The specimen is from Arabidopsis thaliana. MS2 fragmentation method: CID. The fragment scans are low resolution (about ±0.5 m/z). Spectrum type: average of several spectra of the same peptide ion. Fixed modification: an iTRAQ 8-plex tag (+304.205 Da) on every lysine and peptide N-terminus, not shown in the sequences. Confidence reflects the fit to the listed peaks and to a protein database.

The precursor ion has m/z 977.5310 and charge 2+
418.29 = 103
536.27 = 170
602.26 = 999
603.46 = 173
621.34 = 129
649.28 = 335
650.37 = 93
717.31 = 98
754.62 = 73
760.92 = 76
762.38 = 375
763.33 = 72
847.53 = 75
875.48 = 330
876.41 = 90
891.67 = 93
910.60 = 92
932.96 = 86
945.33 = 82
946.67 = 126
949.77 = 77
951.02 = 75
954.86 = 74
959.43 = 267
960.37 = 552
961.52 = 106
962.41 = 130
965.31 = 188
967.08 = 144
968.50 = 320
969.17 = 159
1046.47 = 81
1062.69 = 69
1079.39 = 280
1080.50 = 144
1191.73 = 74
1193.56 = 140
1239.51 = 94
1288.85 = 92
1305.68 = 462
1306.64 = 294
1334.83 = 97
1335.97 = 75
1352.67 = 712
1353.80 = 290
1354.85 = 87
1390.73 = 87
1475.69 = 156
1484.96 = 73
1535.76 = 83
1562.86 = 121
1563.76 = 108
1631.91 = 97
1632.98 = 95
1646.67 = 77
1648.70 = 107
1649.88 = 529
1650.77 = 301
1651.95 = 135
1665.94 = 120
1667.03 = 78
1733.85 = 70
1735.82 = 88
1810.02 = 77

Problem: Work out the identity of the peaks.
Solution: y3 +ENR (418.29), y5 +AL (602.26), y6 +D (717.31), y8 +TF (965.31), y9 +N (1079.39), y11 +II (1305.68), y13 +GI (1475.69), y14 +S (1562.86), b3 +SSG (536.27), b4 +I (649.28), b5 +I (762.38), b6 +I (875.48), b10 (1352.67), b13 +ALE (1665.94), a4 (621.34), a6 (847.53), a8 (1062.69), parent-H2O 2+ (968.50), b4 iso1 (650.37), b5 iso1 (763.33), b6 iso1 (876.41), y9 iso1 (1080.50), y11 iso1 (1306.64), b10 iso1 (1353.80), y14 iso1 (1563.76), b13 iso1 (1667.03)

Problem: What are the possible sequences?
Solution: SSGIIINTFDALENR
How sure: confident